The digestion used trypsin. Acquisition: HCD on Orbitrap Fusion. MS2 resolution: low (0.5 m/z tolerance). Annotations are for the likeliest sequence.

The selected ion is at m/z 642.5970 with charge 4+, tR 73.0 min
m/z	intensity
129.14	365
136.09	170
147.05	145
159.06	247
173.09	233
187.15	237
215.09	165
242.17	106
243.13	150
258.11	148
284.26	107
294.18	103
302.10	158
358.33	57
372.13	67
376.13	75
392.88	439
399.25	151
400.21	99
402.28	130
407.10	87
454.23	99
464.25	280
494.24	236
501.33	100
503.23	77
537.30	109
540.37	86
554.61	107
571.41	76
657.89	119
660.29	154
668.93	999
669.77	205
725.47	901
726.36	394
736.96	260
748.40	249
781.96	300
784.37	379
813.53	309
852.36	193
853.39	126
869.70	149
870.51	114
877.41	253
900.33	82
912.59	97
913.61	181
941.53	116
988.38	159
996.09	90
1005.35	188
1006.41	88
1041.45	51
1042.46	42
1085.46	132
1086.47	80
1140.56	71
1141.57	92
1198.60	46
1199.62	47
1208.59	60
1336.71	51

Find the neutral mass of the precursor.
Using (m/z − 1.00728) × 4, the mass is 2566.359 Da.

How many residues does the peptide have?
Number of residues: 22.

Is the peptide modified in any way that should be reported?
Yes. Modification(s): oxidation on M21.

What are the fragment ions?
668.93 [b11++], 725.47 [b12++], 129.14 [y1-H2O], 781.96 [b13++], 464.25 [y4], 877.41 [y8], 748.40 [y7], 1005.35 [y9], 136.09 [imm. Y], 988.38 [y9-NH3], 660.29 [b11-NH3++ or b11-H2O++], 147.05 [y1], 294.18 [y2], 996.09 [b17++], 1006.41 [y9 isotope], 407.10 [y3], 503.23 [y9++], 376.13 [b3-NH3], 1336.71 [b11]

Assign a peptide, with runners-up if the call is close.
{"KYTNRGLQFLDLIQEGNIGLM(+15.99)K": "confident"}

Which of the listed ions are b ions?
b11, b12, b13 and b17.

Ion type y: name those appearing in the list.
y1, y2, y3, y4, y7, y8 and y9.